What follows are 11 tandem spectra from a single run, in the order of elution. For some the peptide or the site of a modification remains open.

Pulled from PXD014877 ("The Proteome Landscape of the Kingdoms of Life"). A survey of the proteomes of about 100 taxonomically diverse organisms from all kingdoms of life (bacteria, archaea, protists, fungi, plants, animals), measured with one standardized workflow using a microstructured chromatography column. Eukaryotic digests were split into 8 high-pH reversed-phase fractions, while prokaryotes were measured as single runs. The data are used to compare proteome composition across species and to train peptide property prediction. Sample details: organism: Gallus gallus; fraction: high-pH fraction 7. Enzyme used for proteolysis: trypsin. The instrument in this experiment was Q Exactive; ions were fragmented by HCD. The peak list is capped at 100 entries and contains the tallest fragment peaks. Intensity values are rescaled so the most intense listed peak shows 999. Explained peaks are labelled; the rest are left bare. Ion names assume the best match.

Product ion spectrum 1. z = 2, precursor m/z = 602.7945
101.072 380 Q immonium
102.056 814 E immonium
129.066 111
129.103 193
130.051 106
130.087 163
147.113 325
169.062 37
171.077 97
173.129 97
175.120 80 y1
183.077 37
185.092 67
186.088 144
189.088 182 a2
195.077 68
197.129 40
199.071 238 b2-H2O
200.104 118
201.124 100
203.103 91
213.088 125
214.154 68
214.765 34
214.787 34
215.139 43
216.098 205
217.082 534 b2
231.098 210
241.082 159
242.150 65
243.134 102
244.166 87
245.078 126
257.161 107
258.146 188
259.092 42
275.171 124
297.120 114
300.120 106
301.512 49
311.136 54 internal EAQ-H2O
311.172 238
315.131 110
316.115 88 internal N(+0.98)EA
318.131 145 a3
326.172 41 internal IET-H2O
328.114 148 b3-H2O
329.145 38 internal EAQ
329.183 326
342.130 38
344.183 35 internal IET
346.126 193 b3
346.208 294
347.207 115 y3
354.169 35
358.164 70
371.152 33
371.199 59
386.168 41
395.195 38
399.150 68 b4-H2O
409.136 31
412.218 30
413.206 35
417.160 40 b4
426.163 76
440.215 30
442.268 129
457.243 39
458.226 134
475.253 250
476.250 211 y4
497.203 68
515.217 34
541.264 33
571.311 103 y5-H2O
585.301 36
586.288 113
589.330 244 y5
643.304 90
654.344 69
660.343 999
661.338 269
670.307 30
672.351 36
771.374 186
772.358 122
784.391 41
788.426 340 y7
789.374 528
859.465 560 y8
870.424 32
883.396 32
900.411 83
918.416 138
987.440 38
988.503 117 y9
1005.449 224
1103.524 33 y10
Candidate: TN(+0.98)EAQAIETAR (99%)

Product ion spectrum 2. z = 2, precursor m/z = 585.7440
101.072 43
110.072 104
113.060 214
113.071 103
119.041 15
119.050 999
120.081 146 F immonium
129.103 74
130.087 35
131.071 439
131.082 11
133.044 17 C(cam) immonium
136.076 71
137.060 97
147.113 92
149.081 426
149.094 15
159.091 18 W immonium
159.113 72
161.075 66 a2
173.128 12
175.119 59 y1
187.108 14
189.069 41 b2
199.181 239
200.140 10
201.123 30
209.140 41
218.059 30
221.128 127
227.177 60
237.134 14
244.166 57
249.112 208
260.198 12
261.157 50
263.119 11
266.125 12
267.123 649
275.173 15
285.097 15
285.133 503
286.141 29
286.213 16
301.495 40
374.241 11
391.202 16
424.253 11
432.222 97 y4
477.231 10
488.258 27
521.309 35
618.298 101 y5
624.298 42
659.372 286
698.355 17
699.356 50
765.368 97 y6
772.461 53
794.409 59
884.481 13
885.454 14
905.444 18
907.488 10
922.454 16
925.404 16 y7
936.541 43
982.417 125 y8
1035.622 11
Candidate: GMGC(+57.02)FWGAER (85%)
Peptide ends: one end was not made by the enzyme

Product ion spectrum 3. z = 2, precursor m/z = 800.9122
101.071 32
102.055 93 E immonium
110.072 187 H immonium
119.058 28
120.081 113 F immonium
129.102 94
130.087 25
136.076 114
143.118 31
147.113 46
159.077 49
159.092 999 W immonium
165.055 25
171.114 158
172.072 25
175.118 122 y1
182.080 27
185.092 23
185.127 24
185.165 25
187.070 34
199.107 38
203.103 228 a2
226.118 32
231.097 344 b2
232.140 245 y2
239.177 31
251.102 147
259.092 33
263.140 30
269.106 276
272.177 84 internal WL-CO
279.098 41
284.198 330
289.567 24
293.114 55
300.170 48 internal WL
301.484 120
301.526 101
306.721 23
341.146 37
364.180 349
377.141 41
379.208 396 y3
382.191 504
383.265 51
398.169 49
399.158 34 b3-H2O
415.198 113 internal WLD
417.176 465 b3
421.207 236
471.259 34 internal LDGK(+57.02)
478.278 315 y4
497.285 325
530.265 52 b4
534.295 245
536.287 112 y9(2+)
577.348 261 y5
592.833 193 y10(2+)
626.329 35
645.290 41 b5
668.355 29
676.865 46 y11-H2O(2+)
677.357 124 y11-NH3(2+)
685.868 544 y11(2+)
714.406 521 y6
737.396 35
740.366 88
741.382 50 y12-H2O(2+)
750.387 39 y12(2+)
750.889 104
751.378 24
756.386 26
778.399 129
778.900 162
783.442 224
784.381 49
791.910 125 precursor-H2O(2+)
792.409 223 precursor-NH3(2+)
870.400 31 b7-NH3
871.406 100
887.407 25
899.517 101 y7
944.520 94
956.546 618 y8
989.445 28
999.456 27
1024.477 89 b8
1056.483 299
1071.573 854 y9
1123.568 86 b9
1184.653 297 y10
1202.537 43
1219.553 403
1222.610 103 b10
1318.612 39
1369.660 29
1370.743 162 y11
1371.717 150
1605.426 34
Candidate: TEWLDGK(+57.02)HVVFGR (90%)

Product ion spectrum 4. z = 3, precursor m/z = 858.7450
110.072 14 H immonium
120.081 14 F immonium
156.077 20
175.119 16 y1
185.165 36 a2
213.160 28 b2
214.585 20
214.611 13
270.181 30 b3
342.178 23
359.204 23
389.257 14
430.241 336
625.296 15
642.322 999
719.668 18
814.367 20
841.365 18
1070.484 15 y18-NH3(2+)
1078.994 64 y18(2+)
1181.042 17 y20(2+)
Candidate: VLGFPC(+57.02)NQFGHQENATNEEILR via the M+1 peak (60%)

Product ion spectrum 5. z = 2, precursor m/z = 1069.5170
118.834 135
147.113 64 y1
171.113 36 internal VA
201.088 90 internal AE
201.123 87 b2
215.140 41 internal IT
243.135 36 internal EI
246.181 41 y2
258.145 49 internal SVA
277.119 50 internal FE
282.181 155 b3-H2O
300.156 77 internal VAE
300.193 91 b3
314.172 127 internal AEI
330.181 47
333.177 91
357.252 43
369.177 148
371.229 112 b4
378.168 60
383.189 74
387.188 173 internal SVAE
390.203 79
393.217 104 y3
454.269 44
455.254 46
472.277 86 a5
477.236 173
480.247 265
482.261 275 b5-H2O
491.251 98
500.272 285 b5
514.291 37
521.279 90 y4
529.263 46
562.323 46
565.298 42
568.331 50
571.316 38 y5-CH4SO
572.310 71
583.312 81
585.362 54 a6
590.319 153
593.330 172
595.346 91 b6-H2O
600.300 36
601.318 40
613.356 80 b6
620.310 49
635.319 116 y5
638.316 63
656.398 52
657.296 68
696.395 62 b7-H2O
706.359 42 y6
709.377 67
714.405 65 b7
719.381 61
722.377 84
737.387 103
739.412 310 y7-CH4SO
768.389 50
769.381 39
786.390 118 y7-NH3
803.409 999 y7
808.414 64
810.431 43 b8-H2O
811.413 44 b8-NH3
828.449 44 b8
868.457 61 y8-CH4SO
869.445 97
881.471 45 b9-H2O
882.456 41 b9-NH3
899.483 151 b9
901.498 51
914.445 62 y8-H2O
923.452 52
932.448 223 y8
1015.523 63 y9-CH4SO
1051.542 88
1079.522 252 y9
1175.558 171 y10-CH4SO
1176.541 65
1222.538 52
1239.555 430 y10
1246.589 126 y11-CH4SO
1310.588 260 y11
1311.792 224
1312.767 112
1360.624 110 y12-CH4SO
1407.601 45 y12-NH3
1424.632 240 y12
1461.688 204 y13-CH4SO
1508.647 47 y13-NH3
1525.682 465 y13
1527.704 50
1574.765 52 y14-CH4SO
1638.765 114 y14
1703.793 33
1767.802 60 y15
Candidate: LSVAEITNAC(+57.02)FEPANQM(+15.99)VK (99%)
Peptide ends: one end was not made by the enzyme

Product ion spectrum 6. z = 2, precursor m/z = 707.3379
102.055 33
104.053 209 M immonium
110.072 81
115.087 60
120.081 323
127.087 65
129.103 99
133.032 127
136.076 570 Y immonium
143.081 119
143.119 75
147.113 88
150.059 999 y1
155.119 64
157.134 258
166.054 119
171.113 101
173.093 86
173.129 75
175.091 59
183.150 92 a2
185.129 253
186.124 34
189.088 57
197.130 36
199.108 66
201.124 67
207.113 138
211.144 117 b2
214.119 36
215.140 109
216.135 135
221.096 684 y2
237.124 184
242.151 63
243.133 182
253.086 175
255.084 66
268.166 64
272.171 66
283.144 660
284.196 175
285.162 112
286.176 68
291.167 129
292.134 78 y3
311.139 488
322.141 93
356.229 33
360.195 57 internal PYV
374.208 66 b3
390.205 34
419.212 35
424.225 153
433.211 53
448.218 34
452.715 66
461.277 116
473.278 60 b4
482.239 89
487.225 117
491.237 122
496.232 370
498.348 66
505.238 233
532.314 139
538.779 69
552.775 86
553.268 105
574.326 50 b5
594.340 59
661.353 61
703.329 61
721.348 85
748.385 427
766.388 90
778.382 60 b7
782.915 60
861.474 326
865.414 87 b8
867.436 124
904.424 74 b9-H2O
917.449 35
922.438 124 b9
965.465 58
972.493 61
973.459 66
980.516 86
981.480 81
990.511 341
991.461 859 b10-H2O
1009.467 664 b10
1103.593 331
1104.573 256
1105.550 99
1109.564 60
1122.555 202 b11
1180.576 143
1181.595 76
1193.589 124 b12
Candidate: LPYVTM(+15.99)GSGSLAAM (99%)
Peptide ends: one end was not made by the enzyme

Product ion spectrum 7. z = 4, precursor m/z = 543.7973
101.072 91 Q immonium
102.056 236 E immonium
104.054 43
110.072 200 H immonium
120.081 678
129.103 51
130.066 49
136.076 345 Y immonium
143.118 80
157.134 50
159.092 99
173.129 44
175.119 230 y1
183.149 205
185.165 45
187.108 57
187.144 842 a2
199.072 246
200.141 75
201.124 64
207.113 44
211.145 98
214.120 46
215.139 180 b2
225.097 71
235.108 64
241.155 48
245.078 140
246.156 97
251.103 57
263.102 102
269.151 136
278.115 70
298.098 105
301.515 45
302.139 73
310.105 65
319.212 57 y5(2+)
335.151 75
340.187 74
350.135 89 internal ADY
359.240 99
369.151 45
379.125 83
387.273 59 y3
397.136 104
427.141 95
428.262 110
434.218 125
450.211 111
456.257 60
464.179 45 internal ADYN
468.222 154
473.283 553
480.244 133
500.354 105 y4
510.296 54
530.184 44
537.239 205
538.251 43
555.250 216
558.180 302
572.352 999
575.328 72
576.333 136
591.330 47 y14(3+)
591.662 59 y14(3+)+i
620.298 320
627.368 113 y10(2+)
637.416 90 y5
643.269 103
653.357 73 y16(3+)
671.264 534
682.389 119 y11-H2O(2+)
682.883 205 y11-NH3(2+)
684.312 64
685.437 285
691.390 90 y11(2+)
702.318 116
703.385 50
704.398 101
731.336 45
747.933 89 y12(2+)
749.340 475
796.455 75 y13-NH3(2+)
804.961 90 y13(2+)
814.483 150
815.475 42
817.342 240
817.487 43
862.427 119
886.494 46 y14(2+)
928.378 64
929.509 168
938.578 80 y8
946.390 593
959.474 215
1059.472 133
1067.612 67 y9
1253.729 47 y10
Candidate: TLADYNIQK(+58.01)ESTLHLVLR (50%); else TLADYNIQK(+58.01)ESTLHLVIR (15%); else TLADYNIQK(+58.01)ESTIHLVLR (5%)
Mass alone cannot separate the I and L versions.

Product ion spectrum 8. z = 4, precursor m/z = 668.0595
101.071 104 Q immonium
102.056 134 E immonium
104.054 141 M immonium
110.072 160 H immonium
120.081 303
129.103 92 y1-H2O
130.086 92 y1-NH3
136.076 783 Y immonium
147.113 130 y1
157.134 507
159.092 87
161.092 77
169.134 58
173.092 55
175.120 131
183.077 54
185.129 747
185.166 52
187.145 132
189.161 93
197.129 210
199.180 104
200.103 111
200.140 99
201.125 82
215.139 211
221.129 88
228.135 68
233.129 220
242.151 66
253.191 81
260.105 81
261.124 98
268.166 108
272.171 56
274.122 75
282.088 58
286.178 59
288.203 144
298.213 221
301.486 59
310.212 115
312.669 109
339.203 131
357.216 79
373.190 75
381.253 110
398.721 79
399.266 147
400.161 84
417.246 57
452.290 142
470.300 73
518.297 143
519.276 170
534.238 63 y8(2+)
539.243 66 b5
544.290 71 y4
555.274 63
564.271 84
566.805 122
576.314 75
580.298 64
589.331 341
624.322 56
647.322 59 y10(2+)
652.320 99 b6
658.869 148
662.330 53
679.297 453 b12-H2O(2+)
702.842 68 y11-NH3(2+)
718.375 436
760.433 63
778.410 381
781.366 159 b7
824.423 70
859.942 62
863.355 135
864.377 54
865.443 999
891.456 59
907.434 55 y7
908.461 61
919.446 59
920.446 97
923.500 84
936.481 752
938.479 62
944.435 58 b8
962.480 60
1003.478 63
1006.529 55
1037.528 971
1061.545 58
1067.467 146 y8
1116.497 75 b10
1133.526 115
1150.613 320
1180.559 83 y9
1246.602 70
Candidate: MVHNGIEYGDMQLIC(+57.02)EAYHLM(+15.99)K via the M+1 peak (70%); else MVHNGIEYGDMQLIC(+57.02)EAYHIM(+15.99)K via the M+1 peak (25%)
Mass alone cannot separate the I and L versions.

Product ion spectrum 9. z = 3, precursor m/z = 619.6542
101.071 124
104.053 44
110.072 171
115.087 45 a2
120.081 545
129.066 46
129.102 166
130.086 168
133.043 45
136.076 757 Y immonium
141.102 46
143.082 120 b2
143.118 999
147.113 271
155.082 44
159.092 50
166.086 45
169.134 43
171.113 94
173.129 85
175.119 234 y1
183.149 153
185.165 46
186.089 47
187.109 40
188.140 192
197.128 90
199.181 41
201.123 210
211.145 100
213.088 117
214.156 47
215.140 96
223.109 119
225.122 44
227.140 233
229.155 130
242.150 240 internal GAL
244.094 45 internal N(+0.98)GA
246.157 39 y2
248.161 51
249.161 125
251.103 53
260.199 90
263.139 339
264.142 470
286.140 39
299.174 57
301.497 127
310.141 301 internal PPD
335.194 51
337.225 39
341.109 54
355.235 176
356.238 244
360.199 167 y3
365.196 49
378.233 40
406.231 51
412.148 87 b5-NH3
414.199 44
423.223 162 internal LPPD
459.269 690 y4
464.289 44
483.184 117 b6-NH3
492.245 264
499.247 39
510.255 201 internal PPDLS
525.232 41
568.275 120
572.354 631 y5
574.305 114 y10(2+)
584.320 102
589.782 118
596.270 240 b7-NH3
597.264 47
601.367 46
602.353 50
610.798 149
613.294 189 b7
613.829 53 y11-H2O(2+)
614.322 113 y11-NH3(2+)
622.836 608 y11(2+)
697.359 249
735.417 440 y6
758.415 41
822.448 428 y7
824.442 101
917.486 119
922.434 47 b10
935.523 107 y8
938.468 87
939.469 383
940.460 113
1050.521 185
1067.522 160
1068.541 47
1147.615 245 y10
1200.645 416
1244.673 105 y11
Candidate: AANN(+0.98)GALPPDLSYIVNAR (65%); else AAN(+0.98)NGALPPDLSYIVNAR (30%)
Localization is not certain.

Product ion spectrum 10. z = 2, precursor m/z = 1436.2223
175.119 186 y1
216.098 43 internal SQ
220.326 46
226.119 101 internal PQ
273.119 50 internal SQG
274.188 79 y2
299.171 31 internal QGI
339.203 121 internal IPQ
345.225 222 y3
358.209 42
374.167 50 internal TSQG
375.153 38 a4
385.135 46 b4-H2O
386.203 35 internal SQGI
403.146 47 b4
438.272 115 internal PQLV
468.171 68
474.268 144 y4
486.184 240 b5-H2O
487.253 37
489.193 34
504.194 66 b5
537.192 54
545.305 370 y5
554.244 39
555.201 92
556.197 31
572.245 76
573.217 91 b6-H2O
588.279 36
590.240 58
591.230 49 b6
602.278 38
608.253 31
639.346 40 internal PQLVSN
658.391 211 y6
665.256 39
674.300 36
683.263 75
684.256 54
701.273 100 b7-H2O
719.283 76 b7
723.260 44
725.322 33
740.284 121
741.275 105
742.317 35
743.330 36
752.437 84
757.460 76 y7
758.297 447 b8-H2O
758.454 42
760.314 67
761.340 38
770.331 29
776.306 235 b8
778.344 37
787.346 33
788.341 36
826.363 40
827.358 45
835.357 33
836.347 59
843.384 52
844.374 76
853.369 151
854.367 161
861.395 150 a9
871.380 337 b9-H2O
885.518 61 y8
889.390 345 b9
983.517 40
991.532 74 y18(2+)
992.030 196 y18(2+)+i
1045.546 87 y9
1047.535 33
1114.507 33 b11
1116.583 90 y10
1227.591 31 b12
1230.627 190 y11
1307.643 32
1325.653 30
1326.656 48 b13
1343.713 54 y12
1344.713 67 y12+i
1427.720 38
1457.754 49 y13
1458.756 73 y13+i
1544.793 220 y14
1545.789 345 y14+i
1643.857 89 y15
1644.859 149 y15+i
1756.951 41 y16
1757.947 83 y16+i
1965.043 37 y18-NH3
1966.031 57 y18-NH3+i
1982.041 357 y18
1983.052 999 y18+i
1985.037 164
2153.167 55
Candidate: EGTDTSQGIPQLVSNINAC(+57.02)QVIAEAVR via the M+1 peak (99%)

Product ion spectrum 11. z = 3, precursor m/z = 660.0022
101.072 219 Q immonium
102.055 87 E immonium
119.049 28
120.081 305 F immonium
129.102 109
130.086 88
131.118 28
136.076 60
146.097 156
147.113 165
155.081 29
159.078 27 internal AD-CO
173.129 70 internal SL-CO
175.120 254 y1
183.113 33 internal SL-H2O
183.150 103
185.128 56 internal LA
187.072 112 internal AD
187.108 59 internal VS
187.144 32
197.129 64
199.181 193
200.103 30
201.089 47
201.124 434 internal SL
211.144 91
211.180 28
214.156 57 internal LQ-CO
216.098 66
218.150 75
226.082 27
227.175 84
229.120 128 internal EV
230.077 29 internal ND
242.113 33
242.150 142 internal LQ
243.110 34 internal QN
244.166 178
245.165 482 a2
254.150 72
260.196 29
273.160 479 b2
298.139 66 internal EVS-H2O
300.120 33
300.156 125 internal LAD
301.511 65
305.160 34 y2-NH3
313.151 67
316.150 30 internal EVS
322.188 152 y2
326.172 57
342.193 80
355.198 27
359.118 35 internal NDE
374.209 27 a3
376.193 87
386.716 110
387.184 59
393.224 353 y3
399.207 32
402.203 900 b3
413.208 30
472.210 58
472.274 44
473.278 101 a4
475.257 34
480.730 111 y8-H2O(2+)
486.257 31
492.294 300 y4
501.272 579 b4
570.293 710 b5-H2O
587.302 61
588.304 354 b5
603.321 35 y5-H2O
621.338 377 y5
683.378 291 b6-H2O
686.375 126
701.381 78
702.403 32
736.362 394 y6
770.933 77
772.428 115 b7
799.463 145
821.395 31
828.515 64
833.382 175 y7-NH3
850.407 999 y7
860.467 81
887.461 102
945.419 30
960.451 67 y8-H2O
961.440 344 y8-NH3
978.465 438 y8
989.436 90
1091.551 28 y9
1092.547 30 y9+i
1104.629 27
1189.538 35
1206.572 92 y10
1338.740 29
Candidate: (+26.02)-VFEVSLADLQNDEVAFR (90%)